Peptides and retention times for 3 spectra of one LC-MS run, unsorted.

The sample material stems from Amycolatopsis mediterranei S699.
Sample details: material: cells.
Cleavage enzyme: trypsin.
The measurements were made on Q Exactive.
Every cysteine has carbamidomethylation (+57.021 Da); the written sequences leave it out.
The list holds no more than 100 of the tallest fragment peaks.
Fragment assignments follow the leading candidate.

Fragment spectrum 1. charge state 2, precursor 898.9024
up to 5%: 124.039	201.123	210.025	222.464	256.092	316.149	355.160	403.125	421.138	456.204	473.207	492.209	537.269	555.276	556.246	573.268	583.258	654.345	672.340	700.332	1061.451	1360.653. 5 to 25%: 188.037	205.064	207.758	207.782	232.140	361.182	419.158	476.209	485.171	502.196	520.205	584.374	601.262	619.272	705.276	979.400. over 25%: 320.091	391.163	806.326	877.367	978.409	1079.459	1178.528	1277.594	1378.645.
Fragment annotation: 201.123 internal VT, 205.064 b2, 232.140 y2, 256.092 b3-CH4SO, 316.149 internal DVT, 320.091 b3, 355.160 b4-CH4SO, 361.182 y3, 391.163 a4, 419.158 b4, 476.209 y4, 492.209 a5, 502.196 b5-H2O, 520.205 b5, 555.276 b6-CH4SO, 601.262 b6-H2O, 619.272 b6, 654.345 b7-CH4SO, 700.332 b7-H2O, 705.276 y6, 806.326 y7, 877.367 y8, 978.409 y9, 1061.451 y10-H2O, 1079.459 y10, 1178.528 y11, 1277.594 y12, 1378.645 y13
Peptide candidates:
  GM(ox)DVTVVTTATNDDEGR (0.99)
tR = 32.4 min

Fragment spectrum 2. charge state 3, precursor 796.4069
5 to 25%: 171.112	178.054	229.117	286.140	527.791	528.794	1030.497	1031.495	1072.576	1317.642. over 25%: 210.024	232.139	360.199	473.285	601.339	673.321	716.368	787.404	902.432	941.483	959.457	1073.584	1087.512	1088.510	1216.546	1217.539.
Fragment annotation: 171.112 b2, 229.117 internal VE, 232.139 y2, 286.140 internal VEG, 360.199 y3, 473.285 y4, 527.791 b10-H2O^2, 601.339 y5, 716.368 y6, 787.404 y7, 902.432 y8, 941.483 b9-H2O, 959.457 y9, 1030.497 y10, 1072.576 b10, 1087.512 y11, 1088.510 y11 isotope, 1216.546 y12, 1217.539 y12 isotope
Peptide candidates:
  AVITKDETTIVEGAGDADQIQGR (0.99)
tR = 39.2 min

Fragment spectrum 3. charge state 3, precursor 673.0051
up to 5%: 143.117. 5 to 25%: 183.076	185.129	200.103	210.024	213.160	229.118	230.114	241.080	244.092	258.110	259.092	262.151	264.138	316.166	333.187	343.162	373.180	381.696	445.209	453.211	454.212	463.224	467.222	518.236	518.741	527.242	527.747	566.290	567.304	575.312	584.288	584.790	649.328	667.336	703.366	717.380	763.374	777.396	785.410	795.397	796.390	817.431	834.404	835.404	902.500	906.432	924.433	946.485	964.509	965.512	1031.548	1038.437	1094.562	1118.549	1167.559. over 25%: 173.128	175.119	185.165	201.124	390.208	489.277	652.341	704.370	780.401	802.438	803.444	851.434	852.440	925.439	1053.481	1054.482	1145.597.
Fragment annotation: 173.128 a2, 175.119 y1, 185.129 internal IA, 200.103 internal AQ, 201.124 b2, 229.118 internal DL, 230.114 internal TQ, 241.080 internal EE-H2O, 259.092 internal EE, 262.151 y2, 316.166 y3-NH3, 333.187 y3, 373.180 y4-NH3, 381.696 y7-H2O^2, 390.208 y4, 453.211 b4, 454.212 b8-NH3^2, 467.222 internal THDL, 489.277 y5, 518.236 b9-H2O^2, 518.741 b9-NH3^2, 527.242 b9^2, 527.747 b9^2 isotope, 566.290 b5, 649.328 b6-H2O, 652.341 y6, 667.336 b6, 763.374 y7-NH3, 777.396 b7-H2O, 780.401 y7, 795.397 b7, 834.404 y8-NH3, 851.434 y8, 906.432 b8-H2O, 924.433 b8, 964.509 y9, 1053.481 b9, 1054.482 b9 isotope
Peptide candidates:
  VTHDLTQEEIAQYVGASR (0.99)
tR = 50.7 min